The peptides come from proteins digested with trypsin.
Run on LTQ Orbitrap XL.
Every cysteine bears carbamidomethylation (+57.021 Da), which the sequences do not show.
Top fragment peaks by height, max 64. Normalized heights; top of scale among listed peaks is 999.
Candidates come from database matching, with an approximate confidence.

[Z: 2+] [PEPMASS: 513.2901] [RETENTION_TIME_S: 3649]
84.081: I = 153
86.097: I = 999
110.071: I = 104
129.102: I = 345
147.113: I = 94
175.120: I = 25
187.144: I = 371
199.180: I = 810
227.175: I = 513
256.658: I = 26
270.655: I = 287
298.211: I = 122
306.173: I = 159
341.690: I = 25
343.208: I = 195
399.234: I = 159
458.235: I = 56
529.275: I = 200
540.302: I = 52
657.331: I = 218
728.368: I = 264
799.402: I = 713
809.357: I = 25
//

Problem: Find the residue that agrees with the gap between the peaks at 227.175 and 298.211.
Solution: It works out to 71.036, which fits alanine (A) (residue mass 71.037).

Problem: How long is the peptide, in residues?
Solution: The peptide is 10 residues long.

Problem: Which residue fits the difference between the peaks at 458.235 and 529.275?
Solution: Delta = 71.040; match: alanine (A) (residue mass 71.037).

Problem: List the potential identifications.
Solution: LLAAQADAPR (confidence 0.99)

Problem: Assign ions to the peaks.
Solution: y1 175.120, y3 343.208, y4 458.235, y5 529.275, y6 657.331, y7 728.368, y8 799.402, b2 227.175, b3 298.211, a2 199.180, L/I immonium 86.097